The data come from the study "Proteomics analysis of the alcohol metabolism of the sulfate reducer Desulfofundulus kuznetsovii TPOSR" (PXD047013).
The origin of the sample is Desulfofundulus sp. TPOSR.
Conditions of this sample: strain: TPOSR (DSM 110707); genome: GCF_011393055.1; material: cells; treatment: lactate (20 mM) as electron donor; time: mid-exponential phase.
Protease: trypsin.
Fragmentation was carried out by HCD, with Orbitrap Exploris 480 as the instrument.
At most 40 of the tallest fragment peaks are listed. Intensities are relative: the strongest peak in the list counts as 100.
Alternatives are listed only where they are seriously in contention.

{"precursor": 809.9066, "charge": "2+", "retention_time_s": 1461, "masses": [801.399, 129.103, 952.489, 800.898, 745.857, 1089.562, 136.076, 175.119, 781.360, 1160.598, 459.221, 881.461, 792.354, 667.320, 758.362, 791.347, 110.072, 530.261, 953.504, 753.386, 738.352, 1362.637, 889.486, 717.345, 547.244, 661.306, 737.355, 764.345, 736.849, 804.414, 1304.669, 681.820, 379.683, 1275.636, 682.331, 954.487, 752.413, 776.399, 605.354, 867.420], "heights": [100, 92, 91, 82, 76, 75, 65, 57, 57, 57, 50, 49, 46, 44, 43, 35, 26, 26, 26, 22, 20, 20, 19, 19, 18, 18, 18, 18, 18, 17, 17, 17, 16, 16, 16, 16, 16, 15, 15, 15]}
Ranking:
#1 KGASDAHAEFMSLVR (prob. 99%)
PTMs: none; Chemical formula: C69H111N21O22S; Monoisotopic mass: 1617.7933 Da; Intensity explained: 61%; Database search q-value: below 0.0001; Source protein: M18 family aminopeptidase (SAMN02745219_00808, A0A1M6D3I5); Order taken from the database: M11-V14
Peaks accounted for: [(110.072, "Imm-H"), (175.119, "y1"), (459.221, "b5"), (530.261, "b6"), (605.354, "y5"), (667.320, "b7"), (681.820, "y12²⁺"), (717.345, "y13²⁺"), (736.849, "y14-H2O²⁺"), (737.355, "y14-NH3²⁺"), (738.352, "b8"), (745.857, "y14²⁺"), (752.413, "y6"), (800.898, "precursor-H2O²⁺"), (801.399, "precursor-NH3²⁺"), (881.461, "y7"), (952.489, "y8"), (1089.562, "y9"), (1160.598, "y10"), (1275.636, "y11"), (1362.637, "y12")]